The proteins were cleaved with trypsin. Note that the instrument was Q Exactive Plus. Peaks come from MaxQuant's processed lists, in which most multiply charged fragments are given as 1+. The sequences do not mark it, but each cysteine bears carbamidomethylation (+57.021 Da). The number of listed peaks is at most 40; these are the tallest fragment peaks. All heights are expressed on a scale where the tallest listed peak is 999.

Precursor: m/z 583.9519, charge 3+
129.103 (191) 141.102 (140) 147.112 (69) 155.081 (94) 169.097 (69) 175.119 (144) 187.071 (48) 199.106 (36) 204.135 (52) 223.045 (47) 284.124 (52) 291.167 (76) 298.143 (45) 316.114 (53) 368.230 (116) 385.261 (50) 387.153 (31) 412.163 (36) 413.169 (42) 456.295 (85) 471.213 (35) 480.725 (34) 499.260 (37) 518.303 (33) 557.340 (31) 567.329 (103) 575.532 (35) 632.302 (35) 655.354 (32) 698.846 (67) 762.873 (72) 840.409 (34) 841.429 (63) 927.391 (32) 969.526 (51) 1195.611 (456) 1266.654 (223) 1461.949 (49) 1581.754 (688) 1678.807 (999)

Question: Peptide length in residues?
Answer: 18 residues long.

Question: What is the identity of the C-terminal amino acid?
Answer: Lysine, symbol K.

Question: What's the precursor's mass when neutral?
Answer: Computed: 1748.834 Da. Method: (m/z − 1.00728) × 3.

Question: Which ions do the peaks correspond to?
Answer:
* 147.112 = y1
* 204.135 = y2
* 291.167 = y3
* 518.303 = y6
* 655.354 = y7
* 841.429 = y9
* 969.526 = y10
* 1195.611 = y12
* 1266.654 = y13
* 762.873 = y15++
* 1581.754 = y16
* 1678.807 = y17
* 169.097 = b2
* 129.103 = y1-H2O
* 141.102 = a2
* 155.081 = int(PG)
* 187.071 = int(GE)
* 284.124 = int(PGE)
* 298.143 = int(EAP)
* 316.114 = int(GEE)
* 387.153 = int(GEEA)
* 413.169 = int(PGEE)

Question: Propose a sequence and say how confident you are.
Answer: APGEEAPEKADHGGISGK (prob. 99%)

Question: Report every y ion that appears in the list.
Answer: y1, y2, y3, y6, y7, y9, y10, y12, y13, y15, y16 and y17.

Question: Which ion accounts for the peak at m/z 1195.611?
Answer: m/z 1195.611 corresponds to y12, i.e. the last 12 residues (PEKADHGGISGK), charge 1+.

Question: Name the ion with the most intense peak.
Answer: Identity of m/z 1678.807: y17 - the last 17 residues (PGEEAPEKADHGGISGK), charge 1+.

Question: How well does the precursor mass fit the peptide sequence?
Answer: m/z calculated: 583.9516. Resulting error: +0.5 ppm.